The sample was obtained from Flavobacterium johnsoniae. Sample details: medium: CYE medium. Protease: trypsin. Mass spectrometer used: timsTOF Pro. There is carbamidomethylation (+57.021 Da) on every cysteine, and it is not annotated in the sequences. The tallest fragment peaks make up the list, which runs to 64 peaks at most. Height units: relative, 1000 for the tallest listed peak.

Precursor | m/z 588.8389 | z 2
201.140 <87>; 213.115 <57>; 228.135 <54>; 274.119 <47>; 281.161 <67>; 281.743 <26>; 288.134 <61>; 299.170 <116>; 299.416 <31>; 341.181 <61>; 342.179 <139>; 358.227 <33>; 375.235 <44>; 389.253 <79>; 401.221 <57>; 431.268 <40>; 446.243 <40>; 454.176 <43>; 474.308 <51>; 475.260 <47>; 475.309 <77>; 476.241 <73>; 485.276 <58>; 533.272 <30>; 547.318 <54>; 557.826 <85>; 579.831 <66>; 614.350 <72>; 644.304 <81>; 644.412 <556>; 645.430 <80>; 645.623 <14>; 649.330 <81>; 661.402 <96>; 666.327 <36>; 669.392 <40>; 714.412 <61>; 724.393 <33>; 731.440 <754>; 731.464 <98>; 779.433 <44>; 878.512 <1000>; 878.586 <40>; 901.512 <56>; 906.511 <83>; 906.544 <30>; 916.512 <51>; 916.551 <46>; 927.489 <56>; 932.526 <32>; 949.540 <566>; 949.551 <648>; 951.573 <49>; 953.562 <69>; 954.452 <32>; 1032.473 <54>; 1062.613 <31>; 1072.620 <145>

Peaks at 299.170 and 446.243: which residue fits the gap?
Gap 147.073: phenylalanine (F), residue mass 147.068.

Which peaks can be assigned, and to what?
375.235 = y3 +VTR | 474.308 = y4 +V | 644.412 = y6 +GL | 731.440 = y7 +S | 878.512 = y8 +F | 949.551 = y9 +A | 1062.613 = y10 +I | 228.135 = b2 +NI | 299.170 = b3 +A | 446.243 = b4 +F | 533.272 = b5 +S | 901.512 = b9 | 714.412 = y7-NH3 | 932.526 = y9-NH3 | 281.161 = b3-H2O | 579.831 = precursor-H2O 2+

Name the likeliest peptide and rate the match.
NIAFSGLVVTR, confident, 99%

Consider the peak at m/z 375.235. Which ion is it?
Ion y3 is the peak at m/z 375.235: the last 3 residues (VTR), charge 1+.

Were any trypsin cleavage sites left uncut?
No.

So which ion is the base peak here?
The peak at m/z 878.512 is the ion y8, which here means the last 8 residues (FSGLVVTR), charge 1+.